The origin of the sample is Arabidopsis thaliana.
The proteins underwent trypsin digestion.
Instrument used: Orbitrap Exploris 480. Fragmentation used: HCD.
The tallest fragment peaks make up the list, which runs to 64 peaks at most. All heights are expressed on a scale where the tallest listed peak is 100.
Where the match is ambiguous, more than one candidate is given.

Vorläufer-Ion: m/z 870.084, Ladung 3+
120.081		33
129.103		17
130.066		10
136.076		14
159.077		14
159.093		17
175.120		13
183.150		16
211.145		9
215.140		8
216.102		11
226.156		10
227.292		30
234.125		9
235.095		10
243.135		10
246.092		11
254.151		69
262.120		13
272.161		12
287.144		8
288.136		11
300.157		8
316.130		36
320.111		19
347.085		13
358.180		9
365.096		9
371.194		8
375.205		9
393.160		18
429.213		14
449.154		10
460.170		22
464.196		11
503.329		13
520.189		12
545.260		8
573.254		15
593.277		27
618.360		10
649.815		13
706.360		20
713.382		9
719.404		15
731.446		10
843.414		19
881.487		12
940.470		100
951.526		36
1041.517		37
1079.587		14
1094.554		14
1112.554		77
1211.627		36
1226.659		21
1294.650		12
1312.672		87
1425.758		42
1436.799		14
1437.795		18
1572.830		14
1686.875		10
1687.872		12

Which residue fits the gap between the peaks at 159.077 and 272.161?
The residue mass of leucine or isoleucine (L/I) is 113.084, which matches the gap of 113.084.

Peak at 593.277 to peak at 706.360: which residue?
Subtraction gives 113.083, which matches the residue mass of leucine or isoleucine (L/I) (113.084).

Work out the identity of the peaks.
120.081: imm(F), 129.103: y1-H2O, 159.077: b2, 215.140: int. TI, 234.125: int. NF-CO, 243.135: int. LE, 246.092: int. MN, 254.151: b3-H2O, 262.120: int. NF, 272.161: b3, 288.136: y6-H2O 2+, 300.157: int. GLE, 320.111: int. IC[+45.9877]G, 371.194: int. GLEA, 375.205: int. NFI, 393.160: int. MNF, 449.154: int. C[+45.9877]GLE, 460.170: b5-H2O, 464.196: int. AMNF, 573.254: b6-H2O, 593.277: y6, 706.360: y7, 713.382: y14 2+, 843.414: y8, 940.470: y9, 1041.517: y10, 1094.554: y21 2+, 1112.554: y11, 1211.627: y12, 1312.672: y13, 1425.758: y14, 1572.830: y15, 1686.875: y16, 1687.872: y16 13C

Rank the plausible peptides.
#1 GTIC[+45.9877]GLEAMNFITVATPHLGSMGNK, probability 0.99

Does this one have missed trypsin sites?
None present.

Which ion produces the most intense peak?
Ion y9 is the peak at m/z 940.470: the last 9 residues (PHLGSMGNK), charge 1+.